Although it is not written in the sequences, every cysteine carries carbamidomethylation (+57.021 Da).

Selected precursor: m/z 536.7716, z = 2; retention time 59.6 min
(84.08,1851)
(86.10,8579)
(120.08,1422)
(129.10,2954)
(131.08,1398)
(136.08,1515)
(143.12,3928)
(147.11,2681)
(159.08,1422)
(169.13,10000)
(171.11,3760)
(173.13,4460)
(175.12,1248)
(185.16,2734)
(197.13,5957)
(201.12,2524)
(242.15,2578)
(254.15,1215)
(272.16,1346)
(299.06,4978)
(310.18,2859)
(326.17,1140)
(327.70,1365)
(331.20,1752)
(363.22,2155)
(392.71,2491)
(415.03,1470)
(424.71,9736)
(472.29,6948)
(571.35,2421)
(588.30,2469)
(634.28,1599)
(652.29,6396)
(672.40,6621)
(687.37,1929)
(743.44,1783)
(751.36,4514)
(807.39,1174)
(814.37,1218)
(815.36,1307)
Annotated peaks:
84.08: immonium K-NH3
86.10: immonium L/I
129.10: y1-H2O
147.11: y1
197.13: a2
326.17: int PVE
331.20: y3-CH4SO
392.71: y7-CH4SO++
424.71: y7++
588.30: y5-CH4SO
634.28: y5-H2O
652.29: y5
687.37: y6-CH4SO
751.36: y6
Ranking:
#1 [Gln->pyro-Glu]-QIPVEQM[Oxidation]TK	0.99
Mods: cyclisation to pyroglutamate on the N-terminus and oxidation on M7; Formula: C46H77N11O16S; Monoisotopic mass: 1071.5270 Da; Intensity explained: 42%; Backbone bonds with an ion: 4 of 8; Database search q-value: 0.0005; Taxon: Mus musculus; Observed mass: 1071.529 Da

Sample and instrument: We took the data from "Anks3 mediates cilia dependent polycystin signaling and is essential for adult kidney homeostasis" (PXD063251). The sample comes from Mus musculus. Recorded for this sample: strain: Pkd1 flox/flox; Pax8rtTA; TetOCre; material: primary kidney cell culture; extract: anti-Anks3 immunoprecipitate, 75 kDa gel band. The peptides result from digestion with trypsin. Measured on Q Exactive Plus.